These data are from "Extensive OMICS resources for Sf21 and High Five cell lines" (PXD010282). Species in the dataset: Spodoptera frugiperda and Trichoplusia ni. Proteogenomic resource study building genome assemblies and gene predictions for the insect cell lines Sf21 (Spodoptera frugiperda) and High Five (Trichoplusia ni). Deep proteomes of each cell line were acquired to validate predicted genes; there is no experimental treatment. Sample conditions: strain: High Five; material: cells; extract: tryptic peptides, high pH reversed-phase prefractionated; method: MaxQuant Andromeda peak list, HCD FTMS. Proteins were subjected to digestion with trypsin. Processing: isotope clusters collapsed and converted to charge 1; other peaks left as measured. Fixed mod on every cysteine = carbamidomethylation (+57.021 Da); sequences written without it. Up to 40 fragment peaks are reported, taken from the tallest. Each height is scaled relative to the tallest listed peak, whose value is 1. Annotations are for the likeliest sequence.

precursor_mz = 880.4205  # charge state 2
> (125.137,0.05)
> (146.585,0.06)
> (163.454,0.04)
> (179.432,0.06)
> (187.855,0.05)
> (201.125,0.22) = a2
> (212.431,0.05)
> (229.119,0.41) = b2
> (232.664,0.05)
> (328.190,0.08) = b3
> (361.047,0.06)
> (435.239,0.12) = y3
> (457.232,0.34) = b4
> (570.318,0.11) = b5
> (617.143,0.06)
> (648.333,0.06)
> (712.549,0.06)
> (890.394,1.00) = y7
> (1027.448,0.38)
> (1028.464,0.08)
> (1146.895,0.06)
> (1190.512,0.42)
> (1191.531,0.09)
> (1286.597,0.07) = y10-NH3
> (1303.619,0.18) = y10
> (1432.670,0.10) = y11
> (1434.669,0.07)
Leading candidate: DIVEIYHPENDYPR
How sure: 99%
Other possibilities: n/a
PTMs: none
Formula: C79H114N20O26
Theoretical neutral mass: 1758.8213 Da
Mass error: +2.9 ppm
Share of listed intensity explained: 61%
Bonds covered: 6 of 13
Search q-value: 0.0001
Measured neutral mass: 1758.826 Da